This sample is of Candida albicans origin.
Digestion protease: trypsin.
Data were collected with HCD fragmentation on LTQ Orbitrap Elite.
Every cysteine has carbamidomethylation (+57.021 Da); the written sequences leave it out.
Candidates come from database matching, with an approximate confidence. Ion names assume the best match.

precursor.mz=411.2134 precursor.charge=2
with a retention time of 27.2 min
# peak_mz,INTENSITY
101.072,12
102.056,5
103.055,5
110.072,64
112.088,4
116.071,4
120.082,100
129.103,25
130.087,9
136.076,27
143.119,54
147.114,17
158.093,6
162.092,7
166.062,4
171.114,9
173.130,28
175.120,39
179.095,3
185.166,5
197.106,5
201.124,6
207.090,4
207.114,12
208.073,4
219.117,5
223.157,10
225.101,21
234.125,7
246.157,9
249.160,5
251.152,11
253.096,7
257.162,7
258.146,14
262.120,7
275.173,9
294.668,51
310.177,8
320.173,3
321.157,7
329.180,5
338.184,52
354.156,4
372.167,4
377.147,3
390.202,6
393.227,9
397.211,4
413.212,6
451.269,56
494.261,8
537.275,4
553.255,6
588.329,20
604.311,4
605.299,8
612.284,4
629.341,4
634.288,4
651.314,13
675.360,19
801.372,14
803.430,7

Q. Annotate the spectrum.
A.
| m/z | ion |
|---|---|
| 147.114 | y1 +K |
| 275.173 | y2 +Q |
| 390.202 | y3 +D |
| 537.275 | y4 +F |
| 651.314 | y5 +N |
| 171.114 | b2 +AV |
| 129.103 | y1-H2O |
| 130.087 | y1-NH3 |
| 258.146 | y2-NH3 |
| 634.288 | y5-NH3 |
| 143.119 | a2 |
| 257.162 | a3 |
| 377.147 | int. NFD |
| 101.072 | Imm-Q |
| 120.082 | Imm-F |

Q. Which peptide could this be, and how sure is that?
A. AVNFDQK
Posterior probability: 0.98

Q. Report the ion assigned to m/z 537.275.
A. For m/z 537.275, the assignment is y4: the last 4 residues (FDQK), charge 1+.

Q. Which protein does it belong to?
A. Heat shock protein 60, mitochondrial (HSP60, O74261), residues 450 to 456.

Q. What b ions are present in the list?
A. b2.